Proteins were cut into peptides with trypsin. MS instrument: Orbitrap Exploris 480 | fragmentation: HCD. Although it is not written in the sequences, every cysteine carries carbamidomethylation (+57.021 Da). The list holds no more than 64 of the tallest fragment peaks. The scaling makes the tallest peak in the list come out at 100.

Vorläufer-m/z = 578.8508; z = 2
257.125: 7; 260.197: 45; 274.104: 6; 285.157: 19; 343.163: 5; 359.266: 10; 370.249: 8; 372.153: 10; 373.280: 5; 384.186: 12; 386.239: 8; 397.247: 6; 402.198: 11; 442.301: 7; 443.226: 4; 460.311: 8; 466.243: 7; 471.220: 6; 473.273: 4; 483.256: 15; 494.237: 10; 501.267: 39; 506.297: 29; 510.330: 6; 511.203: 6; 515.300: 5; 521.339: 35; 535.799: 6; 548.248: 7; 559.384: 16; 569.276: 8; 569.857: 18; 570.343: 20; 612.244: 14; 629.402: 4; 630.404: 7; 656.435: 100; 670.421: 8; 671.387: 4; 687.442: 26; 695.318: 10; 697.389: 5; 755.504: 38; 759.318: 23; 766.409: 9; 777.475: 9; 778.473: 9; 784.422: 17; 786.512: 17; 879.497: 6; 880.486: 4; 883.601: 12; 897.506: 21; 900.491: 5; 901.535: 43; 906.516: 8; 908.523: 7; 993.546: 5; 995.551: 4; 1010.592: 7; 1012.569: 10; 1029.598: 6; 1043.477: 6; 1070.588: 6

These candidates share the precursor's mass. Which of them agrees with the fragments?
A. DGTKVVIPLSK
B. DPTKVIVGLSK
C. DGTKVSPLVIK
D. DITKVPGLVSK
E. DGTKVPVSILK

It's E: DGTKVPVSILK.

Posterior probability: 0.99
Peak assignments:
y2 260.197
b3 274.104
y3 373.280
b4-H2O 384.186
int(GTKV) 386.239
int(PVSI) 397.247
b4 402.198
y8^2 442.301
y4 460.311
a5 473.273
b5-H2O 483.256
b5 501.267
int(PVSIL) 510.330
y10^2 521.339
y5 559.384
parent-NH3^2 570.343
y6 656.435
b7 697.389
y7 755.504
b8-H2O 766.409
b8 784.422
b9-H2O 879.497
b9-NH3 880.486
y8 883.601
b9 897.506
b10 1010.592
Further peaks fit a co-eluting peptide: GAQDVQSIVLK (2+, m/z 579.33): b3 257.125, y3 359.266, b4 372.153, b5 471.220, y6 687.442, y7 786.512, y8 901.535, y9 1029.598